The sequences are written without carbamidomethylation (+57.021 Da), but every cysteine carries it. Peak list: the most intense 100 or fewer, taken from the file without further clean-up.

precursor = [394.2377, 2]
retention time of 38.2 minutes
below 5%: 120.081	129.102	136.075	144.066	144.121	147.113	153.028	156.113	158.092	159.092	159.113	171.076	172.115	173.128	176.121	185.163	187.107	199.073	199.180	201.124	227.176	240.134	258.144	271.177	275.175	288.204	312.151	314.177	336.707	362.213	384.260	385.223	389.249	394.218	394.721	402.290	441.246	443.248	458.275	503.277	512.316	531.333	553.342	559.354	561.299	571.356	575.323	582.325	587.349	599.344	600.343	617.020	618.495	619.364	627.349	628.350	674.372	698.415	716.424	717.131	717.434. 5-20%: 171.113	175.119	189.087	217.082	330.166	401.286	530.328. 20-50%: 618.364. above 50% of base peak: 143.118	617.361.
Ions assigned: 143.12 [a2], 144.12 [a2 iso1], 158.09 [y1-NH3], 159.11 [int(VS-CO)], 171.11 [b2], 172.12 [b2 iso1], 175.12 [y1], 176.12 [y1 iso1], 187.11 [int(VS)], 189.09 [int(SE-CO)], 199.07 [int(SE-H2O)], 199.18 [int(LL-CO)], 217.08 [int(SE)], 227.18 [int(LL)], 240.13 [b3-H2O], 258.14 [b3], 271.18 [y2-NH3], 288.20 [y2], 330.17 [int(SEL)], 384.26 [y3-NH3], 401.29 [y3], 402.29 [y3 iso1], 443.25 [int(SELL)], 512.32 [y4-H2O], 530.33 [y4], 531.33 [y4 iso1], 617.36 [y5], 618.36 [y5 iso1], 619.36 [y5 iso2], 698.42 [y6-H2O], 716.42 [y6], 717.43 [y6 iso1]
Candidates:
  AVSELLR [high, 99%]
Chemical formula: C34H62N10O11
Monoisotopic mass: 786.4600 Da
Matched intensity: 88%
Bonds covered: 6 of 6
Organism: Homo sapiens
Precursor neutral mass: 786.461 Da
Peptide ends: one end was not made by the enzyme
Order not shown by the fragments: none

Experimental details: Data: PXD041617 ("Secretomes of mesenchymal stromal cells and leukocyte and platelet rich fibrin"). Organism: Homo sapiens. Sample details: material: L-PRF conditioned medium; extract: conditioned medium, 3 kDa ultrafiltration. The digest was prepared with trypsin. Spectra were acquired by HCD fragmentation; the instrument was LTQ Orbitrap Elite.